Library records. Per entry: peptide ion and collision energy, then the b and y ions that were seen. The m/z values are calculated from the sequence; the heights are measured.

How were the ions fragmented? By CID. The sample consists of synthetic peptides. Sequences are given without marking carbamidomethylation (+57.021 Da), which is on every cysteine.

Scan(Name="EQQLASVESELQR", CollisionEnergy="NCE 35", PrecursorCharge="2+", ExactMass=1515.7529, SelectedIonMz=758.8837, peaks=[(258.108, 20, "b2"), (303.178, 90, "y2"), (386.167, 40, "b3"), (416.262, 180, "y3"), (499.251, 60, "b4"), (545.304, 140, "y4"), (570.288, 200, "b5"), (630.333, 70, "y11²⁺"), (632.336, 490, "y5"), (657.320, 60, "b6"), (694.362, 20, "y12²⁺"), (860.447, 380, "y7"), (885.431, 90, "b8"), (947.479, 999, "y8"), (972.463, 40, "b9"), (1018.516, 539, "y9"), (1101.506, 60, "b10"), (1131.600, 180, "y10"), (1214.590, 50, "b11"), (1259.659, 110, "y11"), (1342.649, 70, "b12")])

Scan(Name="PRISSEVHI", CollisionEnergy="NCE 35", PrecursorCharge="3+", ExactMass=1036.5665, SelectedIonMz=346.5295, peaks=[(132.102, 187, "y1"), (184.618, 42, "y3²⁺"), (227.642, 208, "b4²⁺"), (254.161, 250, "b2"), (269.161, 125, "y2"), (271.158, 104, "b5²⁺"), (292.656, 62, "y5²⁺"), (336.172, 333, "y6²⁺"), (367.245, 125, "b3"), (368.229, 437, "y3"), (385.214, 83, "b7²⁺"), (392.714, 62, "y7²⁺"), (453.743, 999, "b8²⁺"), (454.277, 520, "b4"), (470.764, 229, "y8²⁺"), (497.272, 208, "y4"), (541.309, 62, "b5"), (584.304, 208, "y5"), (670.352, 62, "b6"), (671.336, 62, "y6"), (769.420, 83, "b7")])

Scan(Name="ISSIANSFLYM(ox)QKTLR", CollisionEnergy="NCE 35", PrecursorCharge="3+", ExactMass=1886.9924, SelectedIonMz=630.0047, peaks=[(201.123, 40, "b2"), (396.723, 20, "y6²⁺"), (472.277, 10, "b5"), (478.255, 20, "y7²⁺"), (534.797, 20, "y8²⁺"), (608.331, 60, "y9²⁺"), (651.847, 60, "y10²⁺"), (708.869, 220, "y11²⁺"), (744.387, 559, "y12²⁺"), (800.929, 120, "y13²⁺"), (844.445, 999, "y14²⁺"), (887.961, 410, "y15²⁺")])

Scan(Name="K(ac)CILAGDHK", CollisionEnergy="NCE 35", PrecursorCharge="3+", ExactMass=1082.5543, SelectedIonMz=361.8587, peaks=[(142.589, 60, "y2²⁺"), (147.113, 30, "y1"), (228.614, 130, "y4²⁺"), (264.132, 380, "y5²⁺"), (279.159, 110, "b4²⁺"), (284.172, 160, "y2"), (314.678, 80, "b5²⁺"), (320.674, 50, "y6²⁺"), (331.143, 80, "b2"), (343.189, 10, "b6²⁺"), (377.216, 50, "y7²⁺"), (399.199, 80, "y3"), (444.228, 999, "b3"), (456.220, 739, "y4"), (457.232, 200, "y8²⁺"), (469.232, 180, "b8²⁺"), (527.257, 829, "y5"), (557.312, 659, "b4"), (628.349, 40, "b5"), (640.341, 20, "y6"), (800.397, 30, "b7")])

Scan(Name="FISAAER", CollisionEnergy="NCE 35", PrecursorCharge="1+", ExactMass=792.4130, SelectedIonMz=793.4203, peaks=[(261.160, 327, "b2"), (304.162, 172, "y2"), (348.192, 758, "b3"), (375.199, 344, "y3"), (419.229, 310, "b4"), (446.236, 999, "y4"), (490.266, 672, "b5"), (533.268, 775, "y5"), (619.309, 637, "b6"), (646.352, 517, "y6")])

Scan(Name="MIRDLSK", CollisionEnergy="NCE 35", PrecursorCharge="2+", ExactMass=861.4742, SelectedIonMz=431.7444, peaks=[(147.113, 110, "y1"), (234.145, 110, "y2"), (245.132, 20, "b2"), (347.229, 699, "y3"), (366.224, 30, "y6²⁺"), (401.233, 30, "b3"), (462.256, 30, "y4"), (516.260, 999, "b4"), (618.357, 130, "y5"), (629.344, 250, "b5"), (716.376, 539, "b6"), (731.441, 40, "y6")])

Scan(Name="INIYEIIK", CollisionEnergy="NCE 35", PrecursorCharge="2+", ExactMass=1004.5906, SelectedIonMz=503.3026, peaks=[(147.113, 20, "y1"), (228.134, 509, "b2"), (260.197, 40, "y2"), (341.218, 150, "b3"), (373.281, 50, "y3"), (389.739, 40, "y6²⁺"), (446.761, 60, "y7²⁺"), (633.324, 50, "b5"), (665.387, 629, "y5"), (746.408, 30, "b6"), (778.471, 999, "y6"), (859.492, 50, "b7"), (892.514, 210, "y7")])

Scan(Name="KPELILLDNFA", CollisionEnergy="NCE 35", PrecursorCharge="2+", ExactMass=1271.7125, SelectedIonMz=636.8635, peaks=[(226.155, 22, "b2"), (237.123, 111, "y2"), (351.166, 44, "y3"), (461.784, 22, "b8²⁺"), (466.193, 178, "y4"), (468.282, 133, "b4"), (518.805, 178, "b9²⁺"), (579.277, 222, "y5"), (581.366, 577, "b5"), (592.340, 999, "b10²⁺"), (692.361, 311, "y6"), (694.450, 422, "b6"), (805.445, 67, "y7"), (807.534, 710, "b7"), (922.561, 222, "b8"), (1036.604, 400, "b9")])

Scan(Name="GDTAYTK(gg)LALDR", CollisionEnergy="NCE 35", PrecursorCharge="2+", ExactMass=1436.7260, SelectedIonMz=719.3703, peaks=[(274.103, 60, "b3"), (290.146, 280, "y2"), (345.140, 80, "b4"), (403.230, 559, "y3"), (415.248, 20, "y6²⁺"), (465.772, 70, "y7²⁺"), (474.267, 799, "y4"), (508.204, 180, "b5"), (547.304, 360, "y8²⁺"), (582.822, 180, "y9²⁺"), (587.351, 769, "y5"), (609.251, 110, "b6"), (633.346, 659, "y10²⁺"), (690.859, 80, "y11²⁺"), (829.489, 480, "y6"), (851.389, 250, "b7"), (930.537, 999, "y7"), (964.473, 340, "b8"), (1035.510, 370, "b9"), (1093.600, 599, "y8"), (1148.595, 300, "b10"), (1164.637, 80, "y9"), (1263.622, 150, "b11")])

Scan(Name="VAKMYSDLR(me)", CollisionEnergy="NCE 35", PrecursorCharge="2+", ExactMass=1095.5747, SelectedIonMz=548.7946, peaks=[(171.113, 10, "b2"), (189.135, 40, "y1"), (299.208, 90, "b3"), (302.219, 999, "y2"), (417.246, 20, "y3"), (430.248, 280, "b4"), (463.742, 649, "y7²⁺"), (499.260, 230, "y8²⁺"), (504.278, 140, "y4"), (593.312, 100, "b5"), (667.341, 549, "y5"), (680.344, 20, "b6"), (795.371, 789, "b7"), (798.381, 629, "y6"), (908.455, 20, "b8"), (926.476, 70, "y7")])

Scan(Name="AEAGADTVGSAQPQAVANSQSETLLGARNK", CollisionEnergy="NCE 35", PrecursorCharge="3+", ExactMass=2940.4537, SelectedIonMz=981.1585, peaks=[(400.183, 10, "b5"), (515.210, 30, "b6"), (545.315, 20, "y5"), (608.836, 10, "y11²⁺"), (616.257, 20, "b7"), (652.352, 30, "y12²⁺"), (658.399, 10, "y6"), (709.373, 10, "y13²⁺"), (715.326, 70, "b8"), (744.892, 80, "y14²⁺"), (772.347, 20, "b9"), (794.426, 30, "y15²⁺"), (829.945, 20, "y16²⁺"), (859.379, 20, "b10"), (872.531, 20, "y8"), (930.416, 30, "b11"), (942.500, 340, "y18²⁺"), (1006.530, 110, "y19²⁺"), (1042.048, 190, "y20²⁺"), (1058.475, 60, "b12"), (1114.075, 999, "y22²⁺"), (1155.528, 20, "b13"), (1163.609, 200, "y23²⁺"), (1214.133, 160, "y24²⁺"), (1216.664, 20, "y11"), (1271.646, 160, "y25²⁺"), (1303.696, 20, "y12"), (1307.165, 30, "y26²⁺"), (1335.676, 30, "y27²⁺"), (1371.194, 30, "y28²⁺"), (1453.692, 10, "b16")])